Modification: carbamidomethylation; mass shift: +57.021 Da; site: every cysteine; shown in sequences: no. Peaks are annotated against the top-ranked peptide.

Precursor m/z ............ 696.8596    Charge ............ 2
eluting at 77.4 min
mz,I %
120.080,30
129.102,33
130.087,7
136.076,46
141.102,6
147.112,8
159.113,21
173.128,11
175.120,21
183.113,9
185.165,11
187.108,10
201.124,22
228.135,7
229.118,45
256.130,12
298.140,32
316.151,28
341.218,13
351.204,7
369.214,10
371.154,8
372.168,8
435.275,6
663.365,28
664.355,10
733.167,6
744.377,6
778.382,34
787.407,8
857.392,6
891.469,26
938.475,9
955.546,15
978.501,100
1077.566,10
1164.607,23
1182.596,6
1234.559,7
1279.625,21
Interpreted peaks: 120.080 = Imm-F; 159.113 = internal-SV-CO; 175.120 = y1; 187.108 = internal-SV; 201.124 = a2; 228.135 = internal-NI; 229.118 = b2; 298.140 = b3-H2O; 316.151 = b3; 435.275 = y3; 663.365 = y5; 778.382 = y6; 891.469 = y7; 978.501 = y8; 1077.566 = y9; 1164.607 = y10; 1279.625 = y11
Hits:
1. IDSVSIDNNIFR (99%)
Mods: none
Elemental formula: C60H97N17O21
Mass error: +0.1 ppm
Matched intensity: 64%
Bond coverage: 9 of 11
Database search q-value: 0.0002
Residues whose order the peaks leave open: I10-F11

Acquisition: Peptides were produced with trypsin as the protease. Spectra from Q Exactive HF.